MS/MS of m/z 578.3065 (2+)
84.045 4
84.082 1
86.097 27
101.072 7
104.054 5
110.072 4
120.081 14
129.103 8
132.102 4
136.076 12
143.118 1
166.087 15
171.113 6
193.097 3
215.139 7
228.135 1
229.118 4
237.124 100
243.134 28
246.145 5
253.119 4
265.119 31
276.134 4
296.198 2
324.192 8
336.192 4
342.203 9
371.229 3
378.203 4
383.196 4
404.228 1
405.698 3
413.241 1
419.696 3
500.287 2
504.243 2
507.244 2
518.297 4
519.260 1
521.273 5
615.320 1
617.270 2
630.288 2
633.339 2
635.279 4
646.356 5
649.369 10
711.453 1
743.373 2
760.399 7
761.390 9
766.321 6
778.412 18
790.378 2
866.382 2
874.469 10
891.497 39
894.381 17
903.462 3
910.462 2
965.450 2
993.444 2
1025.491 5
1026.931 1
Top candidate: TYLEKFQNL (prob. 99%)
Modifications: none; Precursor error: +1.1 ppm; Intensity explained: 73%; Bonds covered: 6 of 8; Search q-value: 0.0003; Protein's organism: Homo sapiens; Stretches of unproven order: T1-Y2, F6-Q7
Peak identities:
84.045 4 immonium E-18
84.082 1 immonium K-17
86.097 27 immonium L/I
101.072 7 immonium Q
104.054 5 n/a
110.072 4 n/a
120.081 14 immonium F
129.103 8 n/a
132.102 4 y1
136.076 12 immonium Y
143.118 1 n/a
166.087 15 n/a
171.113 6 n/a
193.097 3 n/a
215.139 7 int(LE-28)
228.135 1 y2-18
229.118 4 y2-17
237.124 100 a2
243.134 28 int(LE)
246.145 5 y2
253.119 4 n/a
265.119 31 b2
276.134 4 int(FQ)
296.198 2 n/a
324.192 8 n/a
336.192 4 n/a
342.203 9 n/a
371.229 3 int(LEK)
378.203 4 b3
383.196 4 b6-17(2+)
404.228 1 int(KFQ)
405.698 3 n/a
413.241 1 n/a
419.696 3 n/a
500.287 2 n/a
504.243 2 y4-17
507.244 2 b4
518.297 4 int(LEKF)
519.260 1 n/a
521.273 5 y4
615.320 1 n/a
617.270 2 n/a
630.288 2 n/a
633.339 2 n/a
635.279 4 n/a
646.356 5 n/a
649.369 10 y5
711.453 1 n/a
743.373 2 n/a
760.399 7 y6-18
761.390 9 y6-17
766.321 6 n/a
778.412 18 y6
790.378 2 n/a
866.382 2 n/a
874.469 10 y7-17
891.497 39 y7
894.381 17 n/a
903.462 3 n/a
910.462 2 b7
965.450 2 n/a
993.444 2 n/a
1025.491 5 n/a
1026.931 1 n/a

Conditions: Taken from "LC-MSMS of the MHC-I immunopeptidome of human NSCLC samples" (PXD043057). This one is from Homo sapiens. Take into account that no protease digestion was applied to these peptides. Run on orbitrap.